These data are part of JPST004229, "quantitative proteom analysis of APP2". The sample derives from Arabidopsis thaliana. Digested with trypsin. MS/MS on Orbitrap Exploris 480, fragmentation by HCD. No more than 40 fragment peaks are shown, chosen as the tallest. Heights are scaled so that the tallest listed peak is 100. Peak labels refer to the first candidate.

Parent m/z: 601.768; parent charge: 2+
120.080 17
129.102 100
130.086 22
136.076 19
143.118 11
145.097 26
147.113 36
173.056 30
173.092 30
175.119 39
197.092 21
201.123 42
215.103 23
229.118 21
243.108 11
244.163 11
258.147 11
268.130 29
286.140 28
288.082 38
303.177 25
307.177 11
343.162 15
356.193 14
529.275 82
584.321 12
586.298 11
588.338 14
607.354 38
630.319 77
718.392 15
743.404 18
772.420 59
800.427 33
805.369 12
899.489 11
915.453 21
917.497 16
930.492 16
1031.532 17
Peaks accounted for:
175.12 → y1 +R
303.18 → y2 +Q
529.28 → y4 +PE
630.32 → y5 +T
743.40 → y6 +L
800.43 → y7 +G
915.45 → y8 +D
173.06 → b2 +N[Deamidated]G
288.08 → b3 +D
286.14 → int. DGL
Match: N[Deamidated]GDDGLTPEQR, probability 0.98
PTMs: deamidation on N1
Share of listed intensity explained: 36%
Backbone bonds with an ion: 8 of 10
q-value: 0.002
Neutral mass: 1201.521 Da
Order not fixed by the main ion series: N1-G2, P8-E9